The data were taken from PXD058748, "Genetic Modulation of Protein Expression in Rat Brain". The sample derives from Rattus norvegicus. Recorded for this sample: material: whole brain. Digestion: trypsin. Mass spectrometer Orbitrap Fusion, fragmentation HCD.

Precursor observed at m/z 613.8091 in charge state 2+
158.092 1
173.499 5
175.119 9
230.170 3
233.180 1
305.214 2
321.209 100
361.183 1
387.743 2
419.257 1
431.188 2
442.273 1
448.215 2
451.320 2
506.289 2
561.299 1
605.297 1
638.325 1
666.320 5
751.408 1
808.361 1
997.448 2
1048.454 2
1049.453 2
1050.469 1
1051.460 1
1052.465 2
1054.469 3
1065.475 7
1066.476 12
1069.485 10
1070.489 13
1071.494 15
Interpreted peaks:
175.12,y1
361.18,y3
448.22,y4
561.30,y5
808.36,y7
419.26,b1
506.29,b2
666.32,b3
158.09,y1-NH3
431.19,y4-NH3
638.33,a3
605.30,precursor-NH3++
305.21,intact tag
Assignment: (+304.21)-NSC(+57.02)ISGER (prob. 0.90)
Mods: a TMTpro tag on the N-terminus and carbamidomethylation on C3
Intensity explained: 14%
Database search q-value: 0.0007
Protein: Galectin (Lgalsl, B4F7A3)
Residues: 271-278
Neutral mass: 1225.604 Da
Stretches of unproven order: G6-E7